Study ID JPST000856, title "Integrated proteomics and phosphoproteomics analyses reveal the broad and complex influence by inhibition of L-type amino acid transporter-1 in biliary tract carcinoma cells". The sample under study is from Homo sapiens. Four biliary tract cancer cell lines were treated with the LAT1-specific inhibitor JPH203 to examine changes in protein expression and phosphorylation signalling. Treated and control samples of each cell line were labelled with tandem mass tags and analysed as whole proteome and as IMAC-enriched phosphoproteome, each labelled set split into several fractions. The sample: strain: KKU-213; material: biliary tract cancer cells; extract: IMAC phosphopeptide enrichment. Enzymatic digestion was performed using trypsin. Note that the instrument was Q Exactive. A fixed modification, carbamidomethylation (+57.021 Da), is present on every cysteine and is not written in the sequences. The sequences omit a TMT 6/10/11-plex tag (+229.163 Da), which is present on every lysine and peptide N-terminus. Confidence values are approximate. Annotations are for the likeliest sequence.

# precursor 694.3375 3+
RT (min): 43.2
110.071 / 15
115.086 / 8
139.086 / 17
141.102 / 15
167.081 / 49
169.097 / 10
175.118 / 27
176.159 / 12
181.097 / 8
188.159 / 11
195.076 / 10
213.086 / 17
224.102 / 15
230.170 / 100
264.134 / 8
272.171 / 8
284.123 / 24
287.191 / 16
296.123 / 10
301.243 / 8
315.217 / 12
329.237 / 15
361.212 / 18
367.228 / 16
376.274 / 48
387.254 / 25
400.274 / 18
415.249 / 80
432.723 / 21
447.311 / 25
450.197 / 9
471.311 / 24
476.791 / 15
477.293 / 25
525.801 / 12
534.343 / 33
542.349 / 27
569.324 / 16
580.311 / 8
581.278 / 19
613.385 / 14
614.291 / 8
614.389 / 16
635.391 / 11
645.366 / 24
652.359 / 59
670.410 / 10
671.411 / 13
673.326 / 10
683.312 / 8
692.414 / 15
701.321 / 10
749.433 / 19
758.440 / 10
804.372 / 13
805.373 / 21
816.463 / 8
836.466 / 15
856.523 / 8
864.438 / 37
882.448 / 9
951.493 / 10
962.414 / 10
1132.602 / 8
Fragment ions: {"230.170": "whole tag", "284.123": "internal-DPA", "287.191": "b1+", "376.274": "y1+", "387.254": "a2+", "415.249": "b2+", "447.311": "y2+", "534.343": "y3+", "569.324": "b4+", "635.391": "y4+", "652.359": "b5-H3PO4+", "692.414": "y5+", "749.433": "y6+", "836.466": "y7+", "864.438": "b7-H3PO4+", "951.493": "y8+", "962.414": "b7+"}
Peptide call: GQPGT[Phospho]PDPADSGGTSAK
Conf.: 0.99
Calculated mass: 2079.9880 Da
Mass error: +1.3 ppm
Share of listed intensity explained: 44%
Bond coverage: 12 of 16
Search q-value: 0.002
Protein: Small subunit processome component 20 homolog (UTP20, O75691)
Location: 1737-1753
Species: Homo sapiens
Termini: one end was not made by the enzyme